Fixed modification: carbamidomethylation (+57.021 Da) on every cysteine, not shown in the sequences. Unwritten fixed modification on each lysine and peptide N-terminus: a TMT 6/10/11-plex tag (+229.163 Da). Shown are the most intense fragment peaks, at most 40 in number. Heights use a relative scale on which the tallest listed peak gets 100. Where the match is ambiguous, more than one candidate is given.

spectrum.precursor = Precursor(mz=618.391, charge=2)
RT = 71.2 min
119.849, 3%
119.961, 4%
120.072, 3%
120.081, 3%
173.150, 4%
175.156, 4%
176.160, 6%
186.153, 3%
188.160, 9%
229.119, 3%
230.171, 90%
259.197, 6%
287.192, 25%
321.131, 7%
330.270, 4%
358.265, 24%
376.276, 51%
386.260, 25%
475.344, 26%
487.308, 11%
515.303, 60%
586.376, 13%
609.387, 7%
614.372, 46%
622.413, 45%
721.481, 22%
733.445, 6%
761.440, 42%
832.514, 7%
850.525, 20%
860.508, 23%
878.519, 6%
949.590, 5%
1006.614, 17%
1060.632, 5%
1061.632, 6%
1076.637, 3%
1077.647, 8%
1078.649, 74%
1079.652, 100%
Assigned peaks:
  376.276 y1
  475.344 y2
  622.413 y3
  721.481 y4
  850.525 y5
  949.590 y6
  287.192 b1
  386.260 b2
  515.303 b3
  614.372 b4
  761.440 b5
  860.508 b6
  832.514 y5-H2O
  259.197 a1
  358.265 a2
  487.308 a3
  586.376 a4
  733.445 a5
  609.387 precursor-H2O^2+
  229.119 int(VE)
  120.081 Imm-F
  230.171 whole tag
Sequence: GVEVFVK
ID confidence: 0.99
Elemental formula: C53[13C]8H100N10[15N]2O14 | Matched intensity: 68% | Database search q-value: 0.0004 | Source protein: Threonine synthase (Synpcc7942_2612, Q31JX7) | Protein's organism: Synechococcus elongatus

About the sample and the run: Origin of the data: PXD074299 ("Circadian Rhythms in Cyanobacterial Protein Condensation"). Source organism: Synechococcus elongatus PCC 7942 = FACHB-805. Pellet and supernatant proteins chloroform-methanol extracted, trypsin digested, TMT labelled and fractionated; nano C18 Reprosil column, 180 min ACN gradient, Orbitrap Fusion Lumos DDA top20 HCD. Sample conditions: strain: PCC 7942; time: dusk; extract: soluble supernatant fraction. Proteolysis was carried out with trypsin. The measurements used Orbitrap Fusion Lumos as the mass spectrometer and HCD for fragmentation.